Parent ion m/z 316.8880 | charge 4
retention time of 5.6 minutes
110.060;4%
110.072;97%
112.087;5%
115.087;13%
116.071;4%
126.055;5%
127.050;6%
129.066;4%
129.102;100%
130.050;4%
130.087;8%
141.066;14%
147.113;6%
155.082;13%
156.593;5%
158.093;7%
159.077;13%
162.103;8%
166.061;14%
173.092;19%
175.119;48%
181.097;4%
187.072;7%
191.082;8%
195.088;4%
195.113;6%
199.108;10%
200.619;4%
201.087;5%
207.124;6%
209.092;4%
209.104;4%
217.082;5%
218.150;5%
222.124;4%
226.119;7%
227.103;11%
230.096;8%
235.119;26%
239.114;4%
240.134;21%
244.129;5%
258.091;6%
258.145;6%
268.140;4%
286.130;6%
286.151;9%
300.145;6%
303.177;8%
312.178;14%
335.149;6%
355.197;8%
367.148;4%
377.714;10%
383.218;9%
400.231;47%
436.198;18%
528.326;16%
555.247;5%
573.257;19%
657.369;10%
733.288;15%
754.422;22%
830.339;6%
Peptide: AEPHPC[+57.0215]HTC[+57.0215]R (confident, 99%)
PTMs: carbamidomethylation on C6 and carbamidomethylation on C9
Formula: C50H77N19O16S2
Calculated mass: 1263.5237 Da
Error: -0.6 ppm
Share of listed intensity explained: 32%
Bond coverage: 7 of 9
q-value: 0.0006
Protein match: Protein disulfide isomerase Creld1 (Creld1, Q91XD7)
Location: 41-50
Protein's organism: Mus musculus
Precursor neutral mass: 1263.523 Da
Stretches of unproven order: A1-E2, P3-H4
Marked peaks:
ion	m/z
imm. H	110.07
y1	175.12
a2	173.09
y4	573.26
y3	436.20
y5	733.29
y1-NH3	158.09
y2	335.15
y6	830.34
b2	201.09
y4-H2O	555.25
imm. R-NH3	112.09
y5 2+	367.15

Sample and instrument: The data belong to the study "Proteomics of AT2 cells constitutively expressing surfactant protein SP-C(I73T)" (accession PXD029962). The sample comes from Mus musculus. The digesting enzyme was trypsin. Instrument: Q Exactive HF; fragmentation: HCD.